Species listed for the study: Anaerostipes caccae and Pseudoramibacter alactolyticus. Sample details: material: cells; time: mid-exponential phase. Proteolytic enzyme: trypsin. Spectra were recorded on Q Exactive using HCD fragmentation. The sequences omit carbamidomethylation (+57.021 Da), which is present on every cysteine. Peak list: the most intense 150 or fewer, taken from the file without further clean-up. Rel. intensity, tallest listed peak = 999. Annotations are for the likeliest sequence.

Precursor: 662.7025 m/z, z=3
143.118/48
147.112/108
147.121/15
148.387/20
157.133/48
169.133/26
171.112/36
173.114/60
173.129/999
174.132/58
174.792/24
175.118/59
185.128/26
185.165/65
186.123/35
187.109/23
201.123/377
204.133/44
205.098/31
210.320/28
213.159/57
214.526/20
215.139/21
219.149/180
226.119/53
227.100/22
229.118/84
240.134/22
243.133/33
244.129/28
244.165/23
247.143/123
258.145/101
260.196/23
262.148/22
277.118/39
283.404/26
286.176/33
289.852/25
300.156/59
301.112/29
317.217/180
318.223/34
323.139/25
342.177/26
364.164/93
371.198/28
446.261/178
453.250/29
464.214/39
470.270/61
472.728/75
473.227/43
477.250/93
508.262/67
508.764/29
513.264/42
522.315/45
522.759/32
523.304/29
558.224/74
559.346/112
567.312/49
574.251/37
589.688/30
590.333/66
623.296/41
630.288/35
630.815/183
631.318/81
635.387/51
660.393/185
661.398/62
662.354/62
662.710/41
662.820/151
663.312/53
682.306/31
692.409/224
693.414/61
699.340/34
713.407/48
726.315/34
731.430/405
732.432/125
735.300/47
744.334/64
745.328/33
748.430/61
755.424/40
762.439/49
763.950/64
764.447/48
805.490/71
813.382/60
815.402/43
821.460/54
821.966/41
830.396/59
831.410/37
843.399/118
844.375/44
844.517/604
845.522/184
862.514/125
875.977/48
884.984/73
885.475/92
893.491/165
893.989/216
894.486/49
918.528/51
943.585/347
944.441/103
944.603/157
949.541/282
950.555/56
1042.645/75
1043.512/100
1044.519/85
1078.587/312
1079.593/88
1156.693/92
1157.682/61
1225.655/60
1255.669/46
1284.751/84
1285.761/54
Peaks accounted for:
147.112 y1
260.196 y2
317.217 y3
446.261 y4
559.346 y5
660.393 y6
731.430 y7
844.517 y8
943.585 y9
1042.645 y10
1156.693 y11
1284.751 y12
763.950 y14^2+
821.460 y15^2+
893.491 y17^2+
201.123 b2
258.145 b3
574.251 b6
830.396 b8
944.441 b9
472.728 b9^2+
1043.512 b10
1255.669 b12
755.424 y14-NH3^2+
884.984 y17-NH3^2+
240.134 b3-H2O
813.382 b8-NH3
464.214 b9-NH3^2+
173.129 a2
143.118 internal LG-CO
157.133 internal LA-CO
171.112 internal LG
185.128 internal LA
185.165 internal VL-CO
213.159 internal VL
215.139 internal TI
243.133 internal IE
286.176 internal LAT
300.156 internal IEG
342.177 internal QNV
470.270 internal KQNV
174.132 a2 iso1
318.223 y3 iso1
473.227 b9^2+ iso1
661.398 y6 iso1
732.432 y7 iso1
764.447 y14^2+ iso1
821.966 y15^2+ iso1
845.522 y8 iso1
893.989 y17^2+ iso1
894.486 y17^2+ iso2
1044.519 b10 iso1
1285.761 y12 iso1
ID: SLGSN[+0.9840]NKQNVVLATIEGLK [highly likely]; SLGSNN[+0.9840]KQNVVLATIEGLK [less likely]
Modifications: deamidation on N5
Formula: C85H148N24O30
Theoretical neutral mass: 1985.0793 Da
Mass error: +3.2 ppm
Explained intensity: 57%
Source protein: Small ribosomal subunit protein uS5 (rpsE, B0MGV4)
Residues: 130-148
Residues whose order the peaks leave open: S1-L2